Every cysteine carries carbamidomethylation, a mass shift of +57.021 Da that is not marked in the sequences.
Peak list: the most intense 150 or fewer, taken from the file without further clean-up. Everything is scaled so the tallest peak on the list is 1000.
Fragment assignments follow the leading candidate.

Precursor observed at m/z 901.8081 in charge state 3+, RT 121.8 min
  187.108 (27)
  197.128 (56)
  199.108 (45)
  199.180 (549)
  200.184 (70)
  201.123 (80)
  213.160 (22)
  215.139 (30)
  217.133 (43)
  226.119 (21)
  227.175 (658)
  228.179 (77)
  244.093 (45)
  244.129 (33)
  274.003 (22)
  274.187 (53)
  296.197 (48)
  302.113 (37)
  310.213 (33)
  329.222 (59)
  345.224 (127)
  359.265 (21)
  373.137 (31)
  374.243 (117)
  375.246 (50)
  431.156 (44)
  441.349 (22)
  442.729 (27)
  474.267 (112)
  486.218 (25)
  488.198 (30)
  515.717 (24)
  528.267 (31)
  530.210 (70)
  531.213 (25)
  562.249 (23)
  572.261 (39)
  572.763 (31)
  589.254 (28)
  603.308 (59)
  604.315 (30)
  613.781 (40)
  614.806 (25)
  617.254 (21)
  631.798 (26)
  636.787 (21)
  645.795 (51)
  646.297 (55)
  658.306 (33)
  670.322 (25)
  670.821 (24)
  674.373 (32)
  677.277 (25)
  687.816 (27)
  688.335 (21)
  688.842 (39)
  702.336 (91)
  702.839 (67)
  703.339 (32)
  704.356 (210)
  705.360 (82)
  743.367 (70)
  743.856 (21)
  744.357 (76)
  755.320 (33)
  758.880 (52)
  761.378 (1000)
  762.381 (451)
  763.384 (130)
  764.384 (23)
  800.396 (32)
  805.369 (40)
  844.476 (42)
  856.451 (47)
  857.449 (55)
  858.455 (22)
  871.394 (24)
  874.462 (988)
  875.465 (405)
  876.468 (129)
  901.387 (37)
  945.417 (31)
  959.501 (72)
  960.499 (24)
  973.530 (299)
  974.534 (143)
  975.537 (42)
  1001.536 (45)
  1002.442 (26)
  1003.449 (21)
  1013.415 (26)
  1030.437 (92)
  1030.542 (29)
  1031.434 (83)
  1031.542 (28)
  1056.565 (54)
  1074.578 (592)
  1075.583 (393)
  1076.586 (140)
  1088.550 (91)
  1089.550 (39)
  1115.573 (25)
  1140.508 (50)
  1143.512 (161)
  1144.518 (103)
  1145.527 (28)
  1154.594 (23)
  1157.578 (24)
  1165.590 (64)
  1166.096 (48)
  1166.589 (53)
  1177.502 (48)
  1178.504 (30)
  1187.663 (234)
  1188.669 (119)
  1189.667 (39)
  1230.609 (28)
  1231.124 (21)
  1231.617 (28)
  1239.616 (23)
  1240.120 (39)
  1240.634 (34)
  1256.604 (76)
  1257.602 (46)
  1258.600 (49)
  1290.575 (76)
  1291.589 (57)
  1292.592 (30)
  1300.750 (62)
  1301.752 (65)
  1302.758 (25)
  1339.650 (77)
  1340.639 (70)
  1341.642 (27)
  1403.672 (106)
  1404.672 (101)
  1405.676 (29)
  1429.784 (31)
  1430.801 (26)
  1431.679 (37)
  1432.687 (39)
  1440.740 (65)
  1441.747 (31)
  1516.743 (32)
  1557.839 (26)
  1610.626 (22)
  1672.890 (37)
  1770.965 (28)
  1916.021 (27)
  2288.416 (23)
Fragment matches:
274.187: y2
345.224: y3
474.267: y4
603.308: y5
704.356: y6
761.378: y7
874.462: y8
973.530: y9
1074.578: y10
1187.663: y11
1300.750: y12
1429.784: y13
1557.839: y14
1165.590: y21++
227.175: b2
374.243: b3
1403.672: b12
702.336: b12++
1516.743: b13
758.880: b13++
1115.573: b20++
743.367: y7-H2O
744.357: y7-NH3
856.451: y8-H2O
1056.565: y10-H2O
1230.609: y22-NH3++
1256.604: b11-H2O
199.180: a2
197.128: int IT-H2O
199.108: int PT
201.123: int TV
213.160: int VI
215.139: int IT
244.093: int DQ
244.129: int DK
373.137: int DQE
486.218: int DQEL
488.198: int EDKD
530.210: int PTSED
658.306: int PTSEDK
200.184: a2 isotope
228.179: b2 isotope
375.246: b3 isotope
531.213: int PTSED isotope
604.315: y5 isotope
702.839: b12++ isotope
703.339: b12++ 2nd isotope
705.360: y6 isotope
762.381: y7 isotope
763.384: y7 2nd isotope
764.384: y7 3rd isotope
875.465: y8 isotope
876.468: y8 2nd isotope
974.534: y9 isotope
975.537: y9 2nd isotope
1075.583: y10 isotope
1076.586: y10 2nd isotope
1166.096: y21++ isotope
1166.589: y21++ 2nd isotope
1188.669: y11 isotope
1189.667: y11 2nd isotope
1257.602: b11-H2O isotope
1258.600: b11-H2O 2nd isotope
1301.752: y12 isotope
1302.758: y12 2nd isotope
1404.672: b12 isotope
1405.676: b12 2nd isotope
Candidate sequences: {"IIFPTSEDKDQELITVIGTEEAVR": "99%"}
Calculated monoisotopic mass: 2702.4014 Da
Precursor mass error: +0.4 ppm
Bonds covered: 15 of 23
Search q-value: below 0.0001
Source protein: Vigilin (hdlbpa, A0A8C4IMB9)
Species: Dicentrarchus labrax
Observed mass: 2702.402 Da
Residues whose order the peaks leave open: P4-D10, V23-R24

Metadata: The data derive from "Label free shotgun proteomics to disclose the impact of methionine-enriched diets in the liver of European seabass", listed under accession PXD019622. Biological source: Dicentrarchus labrax. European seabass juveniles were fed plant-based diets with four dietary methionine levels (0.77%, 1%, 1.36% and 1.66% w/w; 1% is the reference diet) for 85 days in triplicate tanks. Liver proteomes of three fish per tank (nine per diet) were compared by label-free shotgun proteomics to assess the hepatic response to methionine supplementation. Conditions of this sample: material: liver; time: 85 days of feeding. Protease: trypsin. MS/MS acquired on Q Exactive.